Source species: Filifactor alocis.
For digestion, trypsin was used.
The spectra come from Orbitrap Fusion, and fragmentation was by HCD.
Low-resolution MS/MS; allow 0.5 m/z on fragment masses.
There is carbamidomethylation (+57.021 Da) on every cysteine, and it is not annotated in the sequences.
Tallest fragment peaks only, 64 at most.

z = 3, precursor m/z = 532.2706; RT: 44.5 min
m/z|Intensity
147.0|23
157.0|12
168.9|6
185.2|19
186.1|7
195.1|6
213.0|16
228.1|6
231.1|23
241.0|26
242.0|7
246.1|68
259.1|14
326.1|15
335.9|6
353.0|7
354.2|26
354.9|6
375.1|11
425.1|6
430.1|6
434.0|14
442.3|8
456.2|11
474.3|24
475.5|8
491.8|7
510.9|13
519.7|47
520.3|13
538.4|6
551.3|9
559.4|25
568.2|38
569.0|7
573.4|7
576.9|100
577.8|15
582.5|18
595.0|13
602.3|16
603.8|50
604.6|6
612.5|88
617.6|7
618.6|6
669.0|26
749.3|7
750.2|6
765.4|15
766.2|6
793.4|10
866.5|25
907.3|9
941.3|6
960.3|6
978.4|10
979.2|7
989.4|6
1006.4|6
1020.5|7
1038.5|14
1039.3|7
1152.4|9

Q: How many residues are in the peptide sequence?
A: The peptide is 14 residues long.

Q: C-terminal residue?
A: That is lysine (K).

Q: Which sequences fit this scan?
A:
- EELANGDTYKVEVK, probability 0.99

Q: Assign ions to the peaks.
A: 147.0 -> y1 +K; 246.1 -> y2 +V; 375.1 -> y3 +E; 474.3 -> y4 +V; 602.3 -> y5 +K; 765.4 -> y6 +Y; 866.5 -> y7 +T; 434.0 -> y7²⁺; 1038.5 -> y9 +GD; 519.7 -> y9²⁺; 1152.4 -> y10 +N; 576.9 -> y10²⁺; 612.5 -> y11²⁺ +A; 669.0 -> y12²⁺ +L; 259.1 -> b2 +EE; 228.1 -> y2-H2O; 456.2 -> y4-H2O; 1020.5 -> y9-H2O; 510.9 -> y9-H2O²⁺; 241.0 -> b2-H2O; 354.2 -> b3-H2O; 231.1 -> a2; 568.2 -> y10-H2O²⁺ or y10-NH3²⁺; 603.8 -> y11-H2O²⁺ or y11-NH3²⁺

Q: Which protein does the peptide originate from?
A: Copper amine oxidase domain protein (HMPREF0389_01225, D6GSY8), residues 312 to 325.